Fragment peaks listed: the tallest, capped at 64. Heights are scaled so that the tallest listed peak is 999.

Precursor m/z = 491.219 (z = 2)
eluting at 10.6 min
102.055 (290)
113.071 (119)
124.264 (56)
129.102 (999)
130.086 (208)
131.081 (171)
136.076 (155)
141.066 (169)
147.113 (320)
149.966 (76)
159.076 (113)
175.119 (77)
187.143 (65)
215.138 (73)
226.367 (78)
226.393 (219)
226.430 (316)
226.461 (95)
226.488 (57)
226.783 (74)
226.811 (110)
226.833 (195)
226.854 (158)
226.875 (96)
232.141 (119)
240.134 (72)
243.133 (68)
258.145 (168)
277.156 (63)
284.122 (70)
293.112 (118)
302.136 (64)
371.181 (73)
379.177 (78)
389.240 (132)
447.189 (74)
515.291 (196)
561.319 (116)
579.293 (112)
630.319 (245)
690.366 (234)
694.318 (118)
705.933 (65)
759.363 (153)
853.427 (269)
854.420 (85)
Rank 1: GTEDSLM(ox)GR
How sure: probable
Modifications: oxidation on M7
Formula: C37H64N12O17S
Matched intensity: 26%
From protein: Rab11 family-interacting protein 1 (RAB11FIP1, Q6WKZ4)
Labelled peaks:
102.055,immonium E
630.319,y6-CH4SO
515.291,y5-CH4SO
131.081,a2
141.066,b2-H2O
759.363,y7-CH4SO
232.141,y2
694.318,y6
159.076,b2
579.293,y5
379.177,y3
175.119,y1

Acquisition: The biological material was derived from Homo sapiens. Recorded for this sample: strain: HEK293T; material: peroxisome immunoprecipitate; extract: anti-HA immunoprecipitation (PEROXO-IP); pool: Control-PEROXO and HA-PEROXO cells combined, high pH fractionated. The digestion used trypsin. How were the spectra acquired? On Q Exactive HF-X, using HCD.